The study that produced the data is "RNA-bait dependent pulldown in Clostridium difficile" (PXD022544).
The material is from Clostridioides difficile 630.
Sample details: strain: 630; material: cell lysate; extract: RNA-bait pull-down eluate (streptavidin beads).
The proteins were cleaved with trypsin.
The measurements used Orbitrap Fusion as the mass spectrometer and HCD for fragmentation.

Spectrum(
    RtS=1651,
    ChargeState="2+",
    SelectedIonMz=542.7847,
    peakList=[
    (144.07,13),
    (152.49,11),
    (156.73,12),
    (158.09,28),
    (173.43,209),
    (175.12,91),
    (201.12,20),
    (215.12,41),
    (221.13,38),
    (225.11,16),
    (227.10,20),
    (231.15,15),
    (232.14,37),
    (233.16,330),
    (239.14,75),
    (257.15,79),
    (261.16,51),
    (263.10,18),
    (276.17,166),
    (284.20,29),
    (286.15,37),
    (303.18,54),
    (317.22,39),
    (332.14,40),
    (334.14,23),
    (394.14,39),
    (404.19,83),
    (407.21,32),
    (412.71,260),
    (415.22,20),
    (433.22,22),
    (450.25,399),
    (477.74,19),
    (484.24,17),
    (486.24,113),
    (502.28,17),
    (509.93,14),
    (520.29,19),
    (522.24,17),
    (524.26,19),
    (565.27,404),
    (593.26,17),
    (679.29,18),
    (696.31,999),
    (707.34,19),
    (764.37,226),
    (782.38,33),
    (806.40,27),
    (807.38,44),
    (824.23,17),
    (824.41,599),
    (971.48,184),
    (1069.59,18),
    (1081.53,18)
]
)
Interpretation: IFKMDFAGR - 0.99
Monoisotopic mass: 1083.5535 Da | Intensity explained: 80% | Bond coverage: 8 of 8 | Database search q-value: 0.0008 | From protein: Polyribonucleotide nucleotidyltransferase (pnp, Q18BI4) | Residues: 6-14 | Taxon: Clostridioides difficile | Observed mass: 1083.555 Da
Fragment ions: 175.12 [y1], 232.14 [y2], 303.18 [y3], 450.25 [y4], 565.27 [y5], 696.31 [y6], 824.41 [y7], 412.71 [y7 2+], 971.48 [y8], 486.24 [y8 2+], 261.16 [b2], 520.29 [b4], 782.38 [b6], 158.09 [y1-NH3], 215.12 [y2-NH3], 286.15 [y3-NH3], 433.22 [y4-NH3], 679.29 [y6-NH3], 806.40 [y7-H2O], 807.38 [y7-NH3], 404.19 [y7-NH3 2+], 502.28 [b4-H2O], 233.16 [a2], 263.10 [internal-DF], 276.17 [internal-FK], 334.14 [internal-DFA], 394.14 [internal-MDF], 407.21 [internal-FKM]